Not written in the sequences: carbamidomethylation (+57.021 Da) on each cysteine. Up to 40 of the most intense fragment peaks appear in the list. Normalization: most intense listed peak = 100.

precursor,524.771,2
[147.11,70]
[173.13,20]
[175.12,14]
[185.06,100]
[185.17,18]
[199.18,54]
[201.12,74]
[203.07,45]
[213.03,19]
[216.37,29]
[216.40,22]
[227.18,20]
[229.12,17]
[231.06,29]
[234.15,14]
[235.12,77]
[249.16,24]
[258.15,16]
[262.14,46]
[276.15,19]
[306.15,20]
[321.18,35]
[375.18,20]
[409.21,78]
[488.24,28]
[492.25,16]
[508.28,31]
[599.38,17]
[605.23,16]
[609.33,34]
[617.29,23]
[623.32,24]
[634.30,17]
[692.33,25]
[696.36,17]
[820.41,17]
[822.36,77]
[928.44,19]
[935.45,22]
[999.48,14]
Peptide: LLGMAGTEEK
P(correct): 99%
Modifications: none; Molecular formula: C44H77N11O16S; Bonds covered: 5 of 9; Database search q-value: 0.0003; Protein: Vesicle transport through interaction with t-SNAREs homolog 1B (VTI1B, Q2KIU0); Residues: 32-41
Identified fragments:
147.11 → y1
276.15 → y2
634.30 → y6
822.36 → y8
935.45 → y9
227.18 → b2
258.15 → y2-H2O
488.24 → y4-H2O
199.18 → a2

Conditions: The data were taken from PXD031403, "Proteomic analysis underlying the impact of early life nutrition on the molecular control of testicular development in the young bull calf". The material is from Bos taurus. Sample conditions: material: testes parenchyma. Protease used: trypsin. Acquisition details: instrument Q Exactive, fragmentation HCD.